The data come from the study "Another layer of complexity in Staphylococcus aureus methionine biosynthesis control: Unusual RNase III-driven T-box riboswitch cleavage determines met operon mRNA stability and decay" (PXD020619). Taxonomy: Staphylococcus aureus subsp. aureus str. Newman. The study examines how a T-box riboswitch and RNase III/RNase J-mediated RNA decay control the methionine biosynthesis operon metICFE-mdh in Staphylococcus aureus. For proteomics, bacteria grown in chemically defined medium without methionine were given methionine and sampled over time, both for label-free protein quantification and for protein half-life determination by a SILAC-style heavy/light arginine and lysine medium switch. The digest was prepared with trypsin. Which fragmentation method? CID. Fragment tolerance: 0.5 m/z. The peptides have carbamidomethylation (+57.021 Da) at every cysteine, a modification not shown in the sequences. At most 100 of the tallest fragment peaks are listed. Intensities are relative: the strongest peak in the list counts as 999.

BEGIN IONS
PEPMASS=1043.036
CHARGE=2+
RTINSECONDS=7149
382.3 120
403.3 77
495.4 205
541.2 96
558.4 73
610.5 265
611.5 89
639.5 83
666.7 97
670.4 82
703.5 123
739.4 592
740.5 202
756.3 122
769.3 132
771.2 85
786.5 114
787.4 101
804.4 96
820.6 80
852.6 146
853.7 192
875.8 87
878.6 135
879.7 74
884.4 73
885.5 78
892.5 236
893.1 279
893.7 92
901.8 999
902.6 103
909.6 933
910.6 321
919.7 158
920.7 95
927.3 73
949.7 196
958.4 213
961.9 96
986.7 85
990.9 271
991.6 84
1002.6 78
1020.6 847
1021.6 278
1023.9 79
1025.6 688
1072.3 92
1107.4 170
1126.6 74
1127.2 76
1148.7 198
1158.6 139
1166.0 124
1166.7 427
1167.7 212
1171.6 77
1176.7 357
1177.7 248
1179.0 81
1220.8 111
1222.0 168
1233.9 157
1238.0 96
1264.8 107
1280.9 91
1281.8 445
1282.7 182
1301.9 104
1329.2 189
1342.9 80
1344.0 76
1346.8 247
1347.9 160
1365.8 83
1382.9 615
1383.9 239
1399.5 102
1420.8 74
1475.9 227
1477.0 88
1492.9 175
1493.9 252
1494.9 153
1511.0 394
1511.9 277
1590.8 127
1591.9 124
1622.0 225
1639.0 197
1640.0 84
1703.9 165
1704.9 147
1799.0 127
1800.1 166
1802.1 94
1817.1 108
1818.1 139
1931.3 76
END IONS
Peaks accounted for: 382.3 [y3+]; 495.4 [y4+]; 558.4 [b5-NH3+]; 610.5 [y5+]; 611.5 [y5+ 13C]; 703.5 [b6+]; 739.4 [y6+]; 740.5 [y6+ 13C]; 756.3 [y13++]; 786.5 [b7-H2O+]; 804.4 [b7+]; 852.6 [y7+]; 901.8 [y15++]; 909.6 [y8+]; 910.6 [y8+ 13C]; 919.7 [b8+]; 920.7 [b8+ 13C]; 1020.6 [y9-NH3+ or a9+]; 1148.7 [y10-H2O+ or a10+]; 1158.6 [b10-H2O+]; 1166.7 [y10+]; 1167.7 [y10+ 13C]; 1176.7 [b10+]; 1177.7 [b10+ 13C]; 1281.8 [y11+]; 1282.7 [y11+ 13C]; 1346.8 [b12+]; 1347.9 [b12+ 13C]; 1365.8 [y12-NH3+]; 1382.9 [y12+]; 1383.9 [y12+ 13C]; 1475.9 [b13+]; 1477.0 [b13+ 13C]; 1492.9 [y13-H2O+]; 1493.9 [y13-NH3+]; 1494.9 [y13-NH3+ 13C]; 1511.0 [y13+]; 1511.9 [y13+ 13C]; 1590.8 [b14+]; 1591.9 [b14+ 13C]; 1639.0 [y14+]; 1640.0 [y14+ 13C]; 1703.9 [b15+]; 1704.9 [b15+ 13C]; 1799.0 [b16-H2O+]; 1800.1 [b16-NH3+]; 1802.1 [y15+]; 1817.1 [b16+]; 1818.1 [b16+ 13C]
Suggested sequence: GLIYQQTDEQGIEDLLNK[Label:13C(6)15N(2)] (99%)
Formula: C84[13C]6H145N21[15N]2O33 | Calculated mass: 2084.0517 Da | Explained intensity: 64% | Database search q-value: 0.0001 | Source protein: Tyrosine--tRNA ligase (tyrS, A6QHR2) | Position in protein: 13-30 | Protein's organism: Staphylococcus aureus | Order not fixed by the main ion series: G1-I3, E9-Q10, N17-K18